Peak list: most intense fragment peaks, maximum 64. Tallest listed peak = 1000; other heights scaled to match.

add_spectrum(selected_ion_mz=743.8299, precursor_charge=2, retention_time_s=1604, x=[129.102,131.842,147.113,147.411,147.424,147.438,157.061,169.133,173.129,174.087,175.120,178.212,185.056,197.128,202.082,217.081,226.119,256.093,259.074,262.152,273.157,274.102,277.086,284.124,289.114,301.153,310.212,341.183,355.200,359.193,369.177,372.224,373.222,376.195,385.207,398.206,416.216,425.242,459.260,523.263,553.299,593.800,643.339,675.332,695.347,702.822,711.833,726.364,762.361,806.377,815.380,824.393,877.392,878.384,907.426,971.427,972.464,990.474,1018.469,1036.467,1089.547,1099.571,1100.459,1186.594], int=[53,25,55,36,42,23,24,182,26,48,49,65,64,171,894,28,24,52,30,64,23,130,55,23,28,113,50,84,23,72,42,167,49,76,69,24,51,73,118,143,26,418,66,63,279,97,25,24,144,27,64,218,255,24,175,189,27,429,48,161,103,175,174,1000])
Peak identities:
175.12  y1 +R
262.15  y2 +S
376.20  y3 +N
523.26  y4 +F
695.35  y6 +TA
824.39  y7 +E
971.43  y8 +M(ox)
1100.46  y9 +E
274.10  b3 +EGS
806.38  y7-H2O
907.43  y8-CH4SO
1036.47  y9-CH4SO
256.09  b3-H2O
369.18  b4-H2O
711.83  prec-CH4SO++
Leading candidate: EGSLEM(ox)ETAFNSR
Confidence: 0.99
Mass error: +3.1 ppm

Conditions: Sample conditions: run type: standard; material: synthetic tryptic peptide pool. For these measurements the instrument was Orbitrap Fusion ETD and fragmentation was done by HCD. The peptides are synthetic standards.